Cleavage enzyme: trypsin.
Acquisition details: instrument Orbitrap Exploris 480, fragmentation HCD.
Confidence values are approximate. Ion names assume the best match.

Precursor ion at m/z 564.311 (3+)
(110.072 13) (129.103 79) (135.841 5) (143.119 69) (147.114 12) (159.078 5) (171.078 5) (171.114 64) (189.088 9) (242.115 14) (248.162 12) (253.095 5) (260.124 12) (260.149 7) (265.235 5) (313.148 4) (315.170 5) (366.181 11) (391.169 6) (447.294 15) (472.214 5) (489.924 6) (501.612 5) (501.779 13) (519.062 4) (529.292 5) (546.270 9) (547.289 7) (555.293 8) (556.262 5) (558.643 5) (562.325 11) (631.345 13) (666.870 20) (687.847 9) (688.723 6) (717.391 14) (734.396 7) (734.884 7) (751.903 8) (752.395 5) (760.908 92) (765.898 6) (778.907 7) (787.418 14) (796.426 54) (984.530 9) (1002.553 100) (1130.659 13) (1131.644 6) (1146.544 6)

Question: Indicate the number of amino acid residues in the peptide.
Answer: Residues: 16.

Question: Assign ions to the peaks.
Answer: y1 (147.114); y2 (248.162); y4 (447.294); y5 (562.325); y9 (1002.553); y9++ (501.779); y10 (1130.659); y11++ (631.345); y12++ (666.870); y13++ (717.391); y14++ (760.908); y15++ (796.426); b2 (171.114); y1-H2O (129.103); y14-H2O++ (751.903); y14-NH3++ (752.395); y15-H2O++ (787.418); a2 (143.119); internal AS (159.078); internal ST-H2O (171.078); internal ST (189.088); internal AST-H2O (242.115); internal AST (260.124); internal DAK (315.170); internal STAM (391.169); internal PETLD (556.262)

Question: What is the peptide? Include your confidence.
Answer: VASTAMKPETLDAKTK (prob. 99%)

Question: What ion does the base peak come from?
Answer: m/z 1002.553 is identified as y9, representing the last 9 residues (PETLDAKTK), charge 1+.

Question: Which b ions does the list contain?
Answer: b2.